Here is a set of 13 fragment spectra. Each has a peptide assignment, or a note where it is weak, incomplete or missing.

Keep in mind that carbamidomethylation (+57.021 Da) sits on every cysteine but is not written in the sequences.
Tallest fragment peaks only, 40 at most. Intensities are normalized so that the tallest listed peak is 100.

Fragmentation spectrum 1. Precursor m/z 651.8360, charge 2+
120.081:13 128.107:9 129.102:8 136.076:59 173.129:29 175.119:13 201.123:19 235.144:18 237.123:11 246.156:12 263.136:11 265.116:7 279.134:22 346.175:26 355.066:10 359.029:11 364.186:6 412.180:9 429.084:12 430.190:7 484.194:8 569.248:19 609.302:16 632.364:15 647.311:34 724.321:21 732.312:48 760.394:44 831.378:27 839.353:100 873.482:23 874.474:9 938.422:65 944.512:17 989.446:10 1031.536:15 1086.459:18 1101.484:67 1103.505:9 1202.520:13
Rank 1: EAASAILSQADAR
Assignment confidence: 0.99
Other candidates: none in contention
Elemental formula: C53H91N17O21
Matched intensity: 19%
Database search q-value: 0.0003
Peaks accounted for: y1 (175.119), y2 (246.156), b5-H2O (412.180), b5 (430.190), y6 (647.311), y7 (760.394), y8 (873.482), y9 (944.512), y10 (1031.536)

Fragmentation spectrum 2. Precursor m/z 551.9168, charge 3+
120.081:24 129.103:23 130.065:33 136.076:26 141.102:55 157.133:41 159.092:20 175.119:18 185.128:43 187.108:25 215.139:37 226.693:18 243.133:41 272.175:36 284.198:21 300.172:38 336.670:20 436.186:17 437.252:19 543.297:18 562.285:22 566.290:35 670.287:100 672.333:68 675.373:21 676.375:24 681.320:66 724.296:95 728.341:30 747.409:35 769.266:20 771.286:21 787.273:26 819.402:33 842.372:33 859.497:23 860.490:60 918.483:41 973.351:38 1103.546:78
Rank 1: MRPDIDNMDEYVR
Assignment confidence: 0.99
Other candidates: none in contention
Elemental formula: C68H108N20O24S2
Matched intensity: 16%
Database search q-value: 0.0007
Peaks accounted for: imm(Y) (136.076), y1 (175.119), y3 (437.252), y4 (566.290), y5 (681.320), b6 (728.341), b7 (842.372)

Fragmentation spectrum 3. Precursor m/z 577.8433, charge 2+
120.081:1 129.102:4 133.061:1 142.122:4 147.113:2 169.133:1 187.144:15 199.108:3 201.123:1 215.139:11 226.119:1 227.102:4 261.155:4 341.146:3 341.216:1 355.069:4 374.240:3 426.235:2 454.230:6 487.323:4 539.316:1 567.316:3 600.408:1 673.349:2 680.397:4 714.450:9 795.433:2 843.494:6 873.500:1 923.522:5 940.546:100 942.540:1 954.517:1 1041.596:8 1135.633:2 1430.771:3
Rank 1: ITPENIILNK
Assignment confidence: 0.99
Other candidates: none in contention
Elemental formula: C52H91N13O16
Matched intensity: 88%
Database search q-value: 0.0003
Peaks accounted for: y1-H2O (129.102), y1 (147.113), a2 (187.144), int(TP) (199.108), b2 (215.139), int(PE) (227.102), y2 (261.155), int(PEN) (341.146), int(NII) (341.216), y3 (374.240), int(PENI) (454.230), y4 (487.323), int(PENII) (567.316), y5 (600.408), int(PENIIL) (680.397), y6 (714.450), y7 (843.494), y8-NH3 (923.522), y8 (940.546), y9 (1041.596)

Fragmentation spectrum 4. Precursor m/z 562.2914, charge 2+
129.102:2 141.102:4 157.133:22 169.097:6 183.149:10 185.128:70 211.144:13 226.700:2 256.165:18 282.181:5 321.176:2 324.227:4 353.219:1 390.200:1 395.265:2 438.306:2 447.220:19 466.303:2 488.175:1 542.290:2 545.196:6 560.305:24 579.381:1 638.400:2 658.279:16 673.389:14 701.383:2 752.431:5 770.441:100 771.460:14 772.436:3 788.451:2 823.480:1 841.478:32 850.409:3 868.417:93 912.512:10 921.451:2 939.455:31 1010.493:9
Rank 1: LAAPLLGS(ph)SSK
Assignment confidence: 0.80
Other candidates: LAAPLLGSSS(ph)K [0.10]
The doubt is over which residue is modified.
Peaks accounted for for the first candidate: y1-H2O (129.102), int(AP-CO) (141.102), a2 (157.133), int(AP) (169.097), int(PL-CO) (183.149), b2 (185.128), int(PL) (211.144), b3 (256.165), int(APL) (282.181), y3 (321.176), int(PLL) (324.227), b4 (353.219), y4-H3PO4 (390.200), int(APLL) (395.265), a5 (438.306), y5-H3PO4 (447.220), b5 (466.303), y4 (488.175), y5 (545.196), y6-H3PO4 (560.305), b6 (579.381), y6 (658.279), y7-H3PO4 (673.389), y8-H3PO4 (770.441), y9-H3PO4 (841.478), y8-H2O (850.409), y8 (868.417), y10-H3PO4 (912.512), y9-H2O (921.451), y9 (939.455), y10 (1010.493)

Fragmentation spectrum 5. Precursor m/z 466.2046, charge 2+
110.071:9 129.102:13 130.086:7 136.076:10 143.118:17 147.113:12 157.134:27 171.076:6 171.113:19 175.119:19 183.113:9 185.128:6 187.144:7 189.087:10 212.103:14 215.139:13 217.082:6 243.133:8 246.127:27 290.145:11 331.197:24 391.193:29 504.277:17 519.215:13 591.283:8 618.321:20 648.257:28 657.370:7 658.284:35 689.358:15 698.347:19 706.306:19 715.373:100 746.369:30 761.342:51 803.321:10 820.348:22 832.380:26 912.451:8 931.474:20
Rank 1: CITCSYK
Assignment confidence: 0.50
Other candidates: something else [0.50]
Peaks accounted for: y1-H2O (129.102), y1-NH3 (130.086), imm(Y) (136.076), y1 (147.113), a2 (246.127), y5 (658.284)

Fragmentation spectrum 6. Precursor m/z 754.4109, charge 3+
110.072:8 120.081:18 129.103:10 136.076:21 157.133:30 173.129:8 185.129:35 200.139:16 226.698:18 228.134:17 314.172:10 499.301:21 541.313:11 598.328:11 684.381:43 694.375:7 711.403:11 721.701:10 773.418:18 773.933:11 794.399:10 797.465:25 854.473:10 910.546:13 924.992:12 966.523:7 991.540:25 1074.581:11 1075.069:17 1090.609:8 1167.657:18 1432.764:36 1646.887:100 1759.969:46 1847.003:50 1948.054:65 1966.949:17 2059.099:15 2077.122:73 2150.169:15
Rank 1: IAETSITINDIVHVVDSGLHK
Assignment confidence: 0.99
Other candidates: none in contention
Elemental formula: C99H165N27O33
Matched intensity: 66%
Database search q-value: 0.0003
Peaks accounted for: imm(H) (110.072), y1-H2O (129.103), a2 (157.133), b2 (185.129), int(IN-CO) (200.139), int(IN) (228.134), b3 (314.172), y5 (541.313), y14(2+) (773.418), y8 (854.473), y9 (991.540), y20(2+) (1074.581), y10 (1090.609), y13 (1432.764), y15 (1646.887), y16 (1759.969), y17 (1847.003), y18 (1948.054), y19-H2O (2059.099), y19 (2077.122)

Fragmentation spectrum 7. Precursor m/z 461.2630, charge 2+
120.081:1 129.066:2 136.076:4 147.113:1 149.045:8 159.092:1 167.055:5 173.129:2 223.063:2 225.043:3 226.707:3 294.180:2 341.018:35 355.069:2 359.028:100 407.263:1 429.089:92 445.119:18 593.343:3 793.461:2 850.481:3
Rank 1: AGSLWLFK
Assignment confidence: 0.90
Other candidates: none in contention
Elemental formula: C46H68N10O10
Matched intensity: 5%
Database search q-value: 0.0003
Peaks accounted for: imm(F) (120.081), b2 (129.066), y1 (147.113), imm(W) (159.092), y2 (294.180), y3 (407.263), y4 (593.343), y6 (793.461), y7 (850.481)

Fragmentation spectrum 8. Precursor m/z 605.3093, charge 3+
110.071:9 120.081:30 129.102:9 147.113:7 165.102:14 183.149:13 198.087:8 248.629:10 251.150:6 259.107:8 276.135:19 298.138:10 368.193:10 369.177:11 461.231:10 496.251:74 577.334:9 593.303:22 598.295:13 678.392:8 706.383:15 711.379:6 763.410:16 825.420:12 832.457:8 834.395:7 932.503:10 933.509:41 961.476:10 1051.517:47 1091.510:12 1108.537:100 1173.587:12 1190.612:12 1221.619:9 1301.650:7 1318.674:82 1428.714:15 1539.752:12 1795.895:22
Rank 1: unknown

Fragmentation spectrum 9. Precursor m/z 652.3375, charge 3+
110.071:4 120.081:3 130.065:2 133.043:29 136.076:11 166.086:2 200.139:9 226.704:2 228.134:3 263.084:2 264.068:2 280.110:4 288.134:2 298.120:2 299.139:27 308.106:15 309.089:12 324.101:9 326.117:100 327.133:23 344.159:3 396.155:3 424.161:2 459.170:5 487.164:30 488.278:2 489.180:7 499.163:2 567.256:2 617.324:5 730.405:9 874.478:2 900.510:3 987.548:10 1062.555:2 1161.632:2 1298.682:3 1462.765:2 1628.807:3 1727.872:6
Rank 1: NLVEQHIQDIVVHYTF
Assignment confidence: 0.65
Other candidates: something else [0.35]
Peaks accounted for: imm(H) (110.071), imm(F) (120.081), imm(Y) (136.076), y1 (166.086), a2 (200.139), b2 (228.134), y4 (567.256), y13 (1628.807), y14 (1727.872)

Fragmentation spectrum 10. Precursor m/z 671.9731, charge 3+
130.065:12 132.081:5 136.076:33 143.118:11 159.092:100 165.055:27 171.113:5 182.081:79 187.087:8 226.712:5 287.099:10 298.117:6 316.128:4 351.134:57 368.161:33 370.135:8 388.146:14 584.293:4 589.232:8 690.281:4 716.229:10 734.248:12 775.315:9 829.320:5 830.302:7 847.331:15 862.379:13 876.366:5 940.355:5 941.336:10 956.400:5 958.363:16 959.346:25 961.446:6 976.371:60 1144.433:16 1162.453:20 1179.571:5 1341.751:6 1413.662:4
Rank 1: GLEDWSFFAVYDGHAGSR
Assignment confidence: 0.80
Other candidates: something else [0.20]
Peaks accounted for: imm(Y) (136.076), a2 (143.118), imm(W) (159.092), b2 (171.113), y6 (584.293), y8 (862.379), y9 (961.446), y11 (1179.571), y13 (1413.662)

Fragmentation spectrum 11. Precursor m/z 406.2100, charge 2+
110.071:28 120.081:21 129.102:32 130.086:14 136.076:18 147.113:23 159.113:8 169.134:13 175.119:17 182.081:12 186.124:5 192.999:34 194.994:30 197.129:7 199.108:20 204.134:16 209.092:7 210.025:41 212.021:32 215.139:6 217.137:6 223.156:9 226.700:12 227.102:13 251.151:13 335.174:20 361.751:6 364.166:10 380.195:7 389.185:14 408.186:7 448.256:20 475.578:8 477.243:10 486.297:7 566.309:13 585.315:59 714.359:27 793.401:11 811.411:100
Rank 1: PEHLMGK
Assignment confidence: 0.99
Other candidates: none in contention
Elemental formula: C35H58N10O10S
Matched intensity: 55%
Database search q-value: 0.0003
Peaks accounted for: imm(H) (110.071), y1-H2O (129.102), y1-NH3 (130.086), y1 (147.113), y2-H2O (186.124), a2 (199.108), y2 (204.134), b2-H2O (209.092), b2 (227.102), y3 (335.174), b3 (364.166), int(EHL) (380.195), y4 (448.256), b4 (477.243), y5 (585.315), y6 (714.359), prec (811.411)

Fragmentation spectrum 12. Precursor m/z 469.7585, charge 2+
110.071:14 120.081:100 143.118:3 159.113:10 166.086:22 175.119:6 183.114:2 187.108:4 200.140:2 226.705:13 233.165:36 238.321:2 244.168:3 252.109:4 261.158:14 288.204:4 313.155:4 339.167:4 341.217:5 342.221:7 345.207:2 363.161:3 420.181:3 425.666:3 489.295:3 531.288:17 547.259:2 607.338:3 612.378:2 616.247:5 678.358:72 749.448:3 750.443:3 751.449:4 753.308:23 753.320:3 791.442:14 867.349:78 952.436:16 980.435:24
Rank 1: FLFNELR
Assignment confidence: 0.98
Other candidates: none in contention
Elemental formula: C45H67N11O11
Matched intensity: 49%
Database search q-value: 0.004
Peaks accounted for: imm(F) (120.081), y1 (175.119), a2 (233.165), b2 (261.158), y2 (288.204), y4 (531.288), y5 (678.358), y6 (791.442)

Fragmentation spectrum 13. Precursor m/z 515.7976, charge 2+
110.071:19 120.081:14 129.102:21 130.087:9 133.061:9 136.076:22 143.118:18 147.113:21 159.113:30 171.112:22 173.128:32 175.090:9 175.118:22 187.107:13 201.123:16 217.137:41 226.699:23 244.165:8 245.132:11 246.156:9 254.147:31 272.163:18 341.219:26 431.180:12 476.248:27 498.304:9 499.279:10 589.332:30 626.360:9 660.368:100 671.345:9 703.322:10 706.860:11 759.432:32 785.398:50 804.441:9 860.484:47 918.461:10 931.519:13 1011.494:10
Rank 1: VATVALTEAR
Assignment confidence: 0.99
Other candidates: none in contention
Elemental formula: C44H79N13O15
Matched intensity: 50%
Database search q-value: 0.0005
Peaks accounted for: a2 (143.118), b2 (171.112), int(TV-CO) (173.128), y1 (175.118), int(TV) (201.123), a3 (244.165), y2 (246.156), b3-H2O (254.147), b3 (272.163), y4 (476.248), y5 (589.332), y6 (660.368), y7 (759.432), y8 (860.484), y9 (931.519)

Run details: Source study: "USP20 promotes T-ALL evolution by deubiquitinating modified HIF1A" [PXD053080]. The origin of the sample is Homo sapiens. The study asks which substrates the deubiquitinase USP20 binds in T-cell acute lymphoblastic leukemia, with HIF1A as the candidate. The protease here was trypsin. The data come from Orbitrap Exploris 480. Multiply charged fragments may be listed at their singly charged m/z, since the data were charge-deconvoluted.